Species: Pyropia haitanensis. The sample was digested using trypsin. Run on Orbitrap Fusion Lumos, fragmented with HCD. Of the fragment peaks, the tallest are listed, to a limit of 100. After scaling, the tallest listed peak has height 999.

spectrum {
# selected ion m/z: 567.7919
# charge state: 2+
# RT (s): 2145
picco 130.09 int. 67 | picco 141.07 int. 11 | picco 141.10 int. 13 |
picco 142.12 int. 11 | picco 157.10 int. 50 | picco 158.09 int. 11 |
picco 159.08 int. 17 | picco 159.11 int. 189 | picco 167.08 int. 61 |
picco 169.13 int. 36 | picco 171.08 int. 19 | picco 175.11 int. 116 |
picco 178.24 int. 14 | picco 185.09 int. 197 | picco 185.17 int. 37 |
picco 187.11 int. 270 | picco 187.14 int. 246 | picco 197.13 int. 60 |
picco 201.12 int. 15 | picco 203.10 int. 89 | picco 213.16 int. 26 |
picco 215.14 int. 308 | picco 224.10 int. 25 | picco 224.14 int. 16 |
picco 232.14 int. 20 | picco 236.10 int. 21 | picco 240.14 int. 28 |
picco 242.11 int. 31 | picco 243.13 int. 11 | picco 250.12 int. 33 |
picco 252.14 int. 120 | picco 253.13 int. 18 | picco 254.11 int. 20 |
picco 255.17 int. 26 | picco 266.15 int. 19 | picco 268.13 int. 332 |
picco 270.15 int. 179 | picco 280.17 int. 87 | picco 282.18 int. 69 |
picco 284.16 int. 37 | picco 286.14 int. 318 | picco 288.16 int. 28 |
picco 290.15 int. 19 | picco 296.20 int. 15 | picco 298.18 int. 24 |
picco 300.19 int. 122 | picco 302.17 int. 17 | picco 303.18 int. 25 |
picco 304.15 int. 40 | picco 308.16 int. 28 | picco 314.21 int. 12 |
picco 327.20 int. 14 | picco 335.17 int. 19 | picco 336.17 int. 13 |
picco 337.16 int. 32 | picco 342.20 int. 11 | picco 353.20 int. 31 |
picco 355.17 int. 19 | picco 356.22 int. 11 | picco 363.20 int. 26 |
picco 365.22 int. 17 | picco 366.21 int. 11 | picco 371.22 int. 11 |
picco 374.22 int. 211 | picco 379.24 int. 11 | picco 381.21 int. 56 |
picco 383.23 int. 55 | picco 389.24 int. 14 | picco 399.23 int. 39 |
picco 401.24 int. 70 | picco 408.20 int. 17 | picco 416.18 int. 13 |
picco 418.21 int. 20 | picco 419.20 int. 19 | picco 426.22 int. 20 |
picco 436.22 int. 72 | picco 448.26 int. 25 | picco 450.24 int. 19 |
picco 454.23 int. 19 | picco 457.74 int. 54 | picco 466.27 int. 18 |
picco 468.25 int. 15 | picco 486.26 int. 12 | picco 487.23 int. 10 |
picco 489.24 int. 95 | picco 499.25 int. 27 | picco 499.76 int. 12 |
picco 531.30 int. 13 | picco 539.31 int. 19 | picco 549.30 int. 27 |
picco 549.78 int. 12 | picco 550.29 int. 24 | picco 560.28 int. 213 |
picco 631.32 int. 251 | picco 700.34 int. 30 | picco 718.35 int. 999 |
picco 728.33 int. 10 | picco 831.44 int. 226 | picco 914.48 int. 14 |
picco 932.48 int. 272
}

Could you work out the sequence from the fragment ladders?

The precursor has m/z 567.7919 and charge 2+, which gives a neutral mass of 1133.569 Da.

Series: y; read from: C-terminus; start: water plus a proton (19.018):
y2 232.14: +213.12 = perhaps G + R, or N + V (order unknown)
y3 303.18: +71.04 = A
y4 374.22: +71.04 = A
y5 489.24: +115.02 = D
y6 560.28: +71.04 = A
y7 631.32: +71.04 = A
y8 718.35: +87.03 = S
y9 831.44: +113.09 = L/I
y10 932.48: +101.04 = T
Difference between MH+ and the last y ion: 202.10 = perhaps A + M, or C + V, or T + T (order unknown)

With a proton (1.007) as the starting point, the b ladder from the N-terminus reads:
b2 203.10: +202.09 = perhaps A + M, or C + V, or T + T (order unknown)
b3 304.15: +101.05 = T

Partial sequence: <202.09>TLSAADAA<213.12>. Any L could be I.

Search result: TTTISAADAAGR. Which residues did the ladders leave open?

202.09 = TT (calculated 202.095)
213.12 = GR (calculated 213.123)
The peptide's calculated mass is 1133.568 Da.

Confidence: confident, 99%
Fragment annotation: 232.14 is y2, 303.18 is y3, 374.22 is y4, 489.24 is y5, 560.28 is y6, 631.32 is y7, 718.35 is y8, 831.44 is y9, 932.48 is y10, 203.10 is b2, 304.15 is b3, 158.09 is y1-NH3, 700.34 is y8-H2O, 457.74 is y10-H2O++, 185.09 is b2-H2O, 286.14 is b3-H2O, 399.23 is b4-H2O, 486.26 is b5-H2O, 175.11 is a2, 141.07 is int SA-H2O, 159.08 is int SA, 187.14 is int TI-CO, 197.13 is int TI-H2O, 201.12 is int IS, 215.14 is int TI, 284.16 is int TIS-H2O, 302.17 is int TIS